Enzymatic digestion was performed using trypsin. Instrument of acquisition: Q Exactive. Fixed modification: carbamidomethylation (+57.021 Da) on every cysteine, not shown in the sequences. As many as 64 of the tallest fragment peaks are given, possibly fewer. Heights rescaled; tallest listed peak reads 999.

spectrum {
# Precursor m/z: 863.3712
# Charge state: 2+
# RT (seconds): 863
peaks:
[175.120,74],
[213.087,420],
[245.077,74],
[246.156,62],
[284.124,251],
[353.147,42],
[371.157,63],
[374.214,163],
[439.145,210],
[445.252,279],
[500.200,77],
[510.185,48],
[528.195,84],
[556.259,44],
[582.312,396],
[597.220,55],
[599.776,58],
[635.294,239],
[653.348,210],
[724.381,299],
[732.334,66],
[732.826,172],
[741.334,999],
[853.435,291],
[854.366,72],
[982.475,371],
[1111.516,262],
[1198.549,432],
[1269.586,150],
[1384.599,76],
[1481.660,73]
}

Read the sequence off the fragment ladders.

With a charge of 2+, the precursor at m/z 863.3712 amounts to 1724.728 Da as a neutral molecule.

y series, C-terminal residue first, counted from water plus a proton (19.018):
y1 175.120: +156.102 = R
y2 246.156: +71.036 = A
y3 374.214: +128.058 = Q
y4 445.252: +71.038 = A
y5 582.312: +137.060 = H
y6 653.348: +71.036 = A
y7 724.381: +71.033 = A
y8 853.435: +129.054 = E
y9 982.475: +129.040 = E
y10 1111.516: +129.041 = E
y11 1198.549: +87.033 = S
y12 1269.586: +71.037 = A
y13 1384.599: +115.013 = D
y14 1481.660: +97.061 = P
What is left from the last y ion to MH+: 244.08 = possibly D + E, or M(+15.99) + P (order not shown)

b-ion ladder, read starting at the N-terminus, from a single proton (1.007):
b2 245.077: +244.070 = possibly D + E, or M(+15.99) + P (order not shown)
b? 528.195: +283.118 = possibly P + W (order not shown)

These steps get as far as {244.070}PDASEEEAAHAQAR, leaving the gaps open.

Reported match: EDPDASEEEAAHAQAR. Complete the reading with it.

Gap 244.070 -> ED (244.070)
Total: 1724.724 Da calculated, 1724.728 Da from the precursor.

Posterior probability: 99%
Peak identities: 175.120 (y1); 246.156 (y2); 374.214 (y3); 445.252 (y4); 582.312 (y5); 653.348 (y6); 724.381 (y7); 853.435 (y8); 982.475 (y9); 1111.516 (y10); 556.259 (y10++); 1198.549 (y11); 599.776 (y11++); 1269.586 (y12); 635.294 (y12++); 1384.599 (y13); 1481.660 (y14); 741.334 (y14++); 245.077 (b2); 528.195 (b5); 732.334 (y14-H2O++); 732.826 (y14-NH3++); 439.145 (b4-H2O); 510.185 (b5-H2O); 597.220 (b6-H2O); 500.200 (a5); 854.366 (parent-H2O++); 213.087 (internal DP); 284.124 (internal PDA); 371.157 (internal PDAS)